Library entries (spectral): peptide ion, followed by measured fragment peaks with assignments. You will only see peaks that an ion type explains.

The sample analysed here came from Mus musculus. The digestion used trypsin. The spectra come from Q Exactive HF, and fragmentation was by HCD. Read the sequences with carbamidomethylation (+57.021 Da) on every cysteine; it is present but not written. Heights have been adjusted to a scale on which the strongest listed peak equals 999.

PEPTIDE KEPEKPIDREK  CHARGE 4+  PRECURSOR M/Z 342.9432
112.09	102	immonium R-NH3
129.10	999	y1-H2O
130.09	67	y1-NH3
147.11	60	y1
240.13	215	b2-H2O
241.12	64	b2-NH3
379.21	80	y6++
403.23	149	b7-NH3++
547.29	164	y4
660.37	118	y5
P(correct): 99%

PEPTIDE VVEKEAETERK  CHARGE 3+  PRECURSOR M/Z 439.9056
129.10	999	y1-H2O
130.09	66	y1-NH3
147.11	66	y1
171.15	504	a2
199.14	70	b2
240.13	352	int EK-H2O
258.15	83	int EK
303.21	102	y2
369.18	91	int EKE-H2O
387.19	69	int EKE
432.26	57	y3
495.76	78	y8++
533.30	221	y4
551.28	98	y9-H2O++
560.29	47	y9++
662.35	178	y5
733.38	370	y6
844.42	121	y7-H2O
862.43	490	y7
990.52	83	y8
P(correct): 99%